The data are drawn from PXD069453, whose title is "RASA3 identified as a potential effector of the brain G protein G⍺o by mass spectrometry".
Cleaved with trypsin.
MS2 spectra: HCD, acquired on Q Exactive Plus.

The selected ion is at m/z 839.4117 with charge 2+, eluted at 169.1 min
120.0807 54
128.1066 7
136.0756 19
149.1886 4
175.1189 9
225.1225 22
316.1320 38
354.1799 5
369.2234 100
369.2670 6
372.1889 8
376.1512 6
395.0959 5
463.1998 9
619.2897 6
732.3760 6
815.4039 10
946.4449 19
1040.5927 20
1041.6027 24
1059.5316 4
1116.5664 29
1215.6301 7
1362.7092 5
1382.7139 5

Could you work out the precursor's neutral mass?
1676.809 Da, from (m/z − 1.00728) × 2.

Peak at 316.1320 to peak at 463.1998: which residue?
The distance between the peaks is 147.0678, which fits the residue mass of phenylalanine (F), 147.0684.

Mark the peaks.
120.08: imm. F, 128.11: a1, 175.12: y1, 316.13: b2, 369.22: y3, 463.20: b3, 619.29: b5, 732.38: b6, 815.40: y7, 946.44: y8, 1059.53: y9, 1116.57: y10, 1215.63: y11

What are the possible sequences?
(+42.01)-LC(+57.02)FVGLMSMIDPPR
Estimated confidence: fairly high

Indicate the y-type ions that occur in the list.
y1, y3, y7, y8, y9, y10 and y11.

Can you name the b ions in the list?
b2, b3, b5 and b6.